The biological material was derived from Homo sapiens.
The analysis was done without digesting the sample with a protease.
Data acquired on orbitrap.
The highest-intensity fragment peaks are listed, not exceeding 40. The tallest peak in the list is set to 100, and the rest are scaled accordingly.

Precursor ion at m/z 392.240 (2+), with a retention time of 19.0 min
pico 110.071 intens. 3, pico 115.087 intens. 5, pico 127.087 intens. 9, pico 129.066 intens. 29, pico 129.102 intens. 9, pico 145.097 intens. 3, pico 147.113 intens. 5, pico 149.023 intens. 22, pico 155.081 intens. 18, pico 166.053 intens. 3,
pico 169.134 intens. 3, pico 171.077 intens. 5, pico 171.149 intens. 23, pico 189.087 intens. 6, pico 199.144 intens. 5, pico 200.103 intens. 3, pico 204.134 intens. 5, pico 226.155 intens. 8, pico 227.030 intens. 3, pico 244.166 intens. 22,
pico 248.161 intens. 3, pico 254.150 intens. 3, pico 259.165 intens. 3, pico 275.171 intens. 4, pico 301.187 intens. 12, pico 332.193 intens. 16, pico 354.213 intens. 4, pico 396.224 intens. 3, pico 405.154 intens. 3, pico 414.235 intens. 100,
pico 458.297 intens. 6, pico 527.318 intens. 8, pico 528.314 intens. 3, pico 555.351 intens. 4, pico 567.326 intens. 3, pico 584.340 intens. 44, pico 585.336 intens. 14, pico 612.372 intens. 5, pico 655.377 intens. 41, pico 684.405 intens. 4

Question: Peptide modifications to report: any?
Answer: None.

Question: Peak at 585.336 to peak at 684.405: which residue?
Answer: Spacing 99.069 -> valine (V), residue mass 99.068.

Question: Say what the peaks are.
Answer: 414.235 -> y5-NH3, 171.149 -> a2, 332.193 -> y4, 585.336 -> y7, 129.102 -> y1-H2O, 199.144 -> b2, 147.113 -> y1, 204.134 -> y2, 275.171 -> y3, 684.405 -> y8, 528.314 -> y6, 254.150 -> int. VGP

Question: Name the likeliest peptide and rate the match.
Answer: {"VVGPVGAGK": "very high"}

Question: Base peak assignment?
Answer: Assignment for m/z 414.235: y5-NH3, i.e. the last 5 residues (VGAGK), charge 1+ after loss of ammonia.

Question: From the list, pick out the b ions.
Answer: b2.

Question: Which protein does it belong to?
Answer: ATP-binding cassette sub-family C member 4 (ABCC4, O15439), residues 443 to 451 (shared; other genes: 1).

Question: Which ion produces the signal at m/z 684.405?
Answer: You are looking at y8 at m/z 684.405, which corresponds to the last 8 residues (VGPVGAGK), charge 1+.